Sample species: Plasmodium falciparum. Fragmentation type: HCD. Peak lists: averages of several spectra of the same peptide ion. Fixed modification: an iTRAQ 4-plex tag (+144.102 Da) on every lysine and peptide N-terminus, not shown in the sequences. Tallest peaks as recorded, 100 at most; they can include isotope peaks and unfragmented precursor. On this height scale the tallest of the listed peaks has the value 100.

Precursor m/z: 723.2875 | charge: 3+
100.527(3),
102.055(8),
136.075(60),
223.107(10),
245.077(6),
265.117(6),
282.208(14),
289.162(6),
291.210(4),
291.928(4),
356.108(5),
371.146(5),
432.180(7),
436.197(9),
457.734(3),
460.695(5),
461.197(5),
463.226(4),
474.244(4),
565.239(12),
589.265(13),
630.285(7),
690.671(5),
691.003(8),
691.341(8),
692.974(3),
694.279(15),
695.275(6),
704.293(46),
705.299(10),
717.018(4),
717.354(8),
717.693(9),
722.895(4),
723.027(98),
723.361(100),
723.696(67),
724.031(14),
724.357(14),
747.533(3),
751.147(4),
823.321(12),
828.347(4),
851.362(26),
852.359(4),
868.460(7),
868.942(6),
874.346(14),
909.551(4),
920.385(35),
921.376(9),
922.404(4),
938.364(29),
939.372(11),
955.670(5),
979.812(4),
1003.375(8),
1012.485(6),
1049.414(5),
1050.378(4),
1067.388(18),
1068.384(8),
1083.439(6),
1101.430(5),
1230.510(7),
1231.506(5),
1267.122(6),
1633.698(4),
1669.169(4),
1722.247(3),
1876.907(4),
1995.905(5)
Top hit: SQNDDFSYEDEEEM(+15.99)NR
Confidence in the match: confident, 99%
Close rivals: none
Modified residues: oxidation on M14
What each peak is: 102.055 (imm E), 136.075 (imm Y), 245.077 (internal ED), 289.162 (y2), 436.197 (y3), 474.244 (b3), 565.239 (y4), 589.265 (b4), 630.285 (y5-CH4SO), 694.279 (y5), 695.275 (y5 M+1), 704.293 (b5), 705.299 (b5 M+1), 823.321 (y6), 851.362 (b6), 852.359 (b6 M+1), 874.346 (y7-CH4SO), 920.385 (b7-H2O), 921.376 (b7-NH3), 1050.378 (y8-NH3), 1067.388 (y8), 1068.384 (y8 M+1), 1083.439 (b8-H2O), 1230.510 (b9), 1231.506 (b9 M+1)